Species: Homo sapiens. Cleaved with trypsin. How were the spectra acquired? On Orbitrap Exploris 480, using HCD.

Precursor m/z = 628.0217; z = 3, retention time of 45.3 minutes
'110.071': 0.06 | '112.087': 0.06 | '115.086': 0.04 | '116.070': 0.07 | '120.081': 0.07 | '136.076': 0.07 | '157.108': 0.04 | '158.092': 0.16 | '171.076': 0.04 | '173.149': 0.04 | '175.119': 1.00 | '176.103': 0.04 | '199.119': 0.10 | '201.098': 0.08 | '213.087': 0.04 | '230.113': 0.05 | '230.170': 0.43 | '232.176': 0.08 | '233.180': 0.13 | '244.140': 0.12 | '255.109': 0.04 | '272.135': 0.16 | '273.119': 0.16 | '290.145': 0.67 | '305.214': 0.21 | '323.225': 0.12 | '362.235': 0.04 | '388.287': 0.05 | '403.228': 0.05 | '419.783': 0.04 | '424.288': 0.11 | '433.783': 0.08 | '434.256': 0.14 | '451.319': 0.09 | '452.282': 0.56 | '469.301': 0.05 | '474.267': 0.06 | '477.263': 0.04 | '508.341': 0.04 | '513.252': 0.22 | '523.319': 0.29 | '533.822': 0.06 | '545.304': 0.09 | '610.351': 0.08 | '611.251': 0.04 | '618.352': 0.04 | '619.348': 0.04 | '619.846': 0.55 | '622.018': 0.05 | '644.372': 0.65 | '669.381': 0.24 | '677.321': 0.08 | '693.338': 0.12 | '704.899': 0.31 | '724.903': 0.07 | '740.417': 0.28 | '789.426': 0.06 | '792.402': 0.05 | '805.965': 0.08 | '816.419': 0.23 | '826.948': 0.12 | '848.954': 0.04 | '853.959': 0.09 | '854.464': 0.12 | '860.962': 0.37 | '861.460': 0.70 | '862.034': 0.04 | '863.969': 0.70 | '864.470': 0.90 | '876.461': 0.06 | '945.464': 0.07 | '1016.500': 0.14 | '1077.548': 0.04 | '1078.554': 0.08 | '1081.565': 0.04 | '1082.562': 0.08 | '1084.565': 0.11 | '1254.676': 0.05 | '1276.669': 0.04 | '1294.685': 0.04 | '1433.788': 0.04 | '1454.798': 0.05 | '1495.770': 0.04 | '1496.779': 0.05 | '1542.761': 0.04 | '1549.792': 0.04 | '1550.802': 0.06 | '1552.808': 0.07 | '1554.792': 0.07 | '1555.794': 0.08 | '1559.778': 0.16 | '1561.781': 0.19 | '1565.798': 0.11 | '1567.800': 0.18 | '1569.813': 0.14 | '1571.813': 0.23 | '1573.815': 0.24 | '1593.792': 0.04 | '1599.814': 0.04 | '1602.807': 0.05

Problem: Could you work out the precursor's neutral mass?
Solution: First m/z − 1.00728, then × 3: 1881.043 Da.

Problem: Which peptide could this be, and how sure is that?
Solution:
1. (+304.21)-EK(+304.21)AEGDVAALN(+0.98)R, 99%

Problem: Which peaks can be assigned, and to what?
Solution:
y1	175.119
y2	290.145
y6	644.372
b6++	619.846
b8++	704.899
b9++	740.417
b7++	669.381
y8	816.419
cleaved tag	305.214
y2-NH3	273.119
y2-H2O	272.135
y1-NH3	158.092
y10	1016.500
b1	434.256
b11++	854.464
y5	545.304
b2++	433.783
y9	945.464
y11++	724.903
imm. R-NH3	112.087
y4	474.267
b4++	533.822
b3++	469.301
precursor-H2O+++	622.018
y3	403.228
y1-H2O	157.108

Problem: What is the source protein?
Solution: Tropomyosin alpha-4 chain (TPM4, P67936), residues 43 to 54.

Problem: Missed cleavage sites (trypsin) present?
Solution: Missed sites: 1, after K2.

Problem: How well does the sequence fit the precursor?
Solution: Against the calculated m/z of 628.0224, the error is -1.1 ppm.

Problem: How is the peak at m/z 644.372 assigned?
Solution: The peak at m/z 644.372 is y6: the last 6 residues (VAALNR), charge 1+.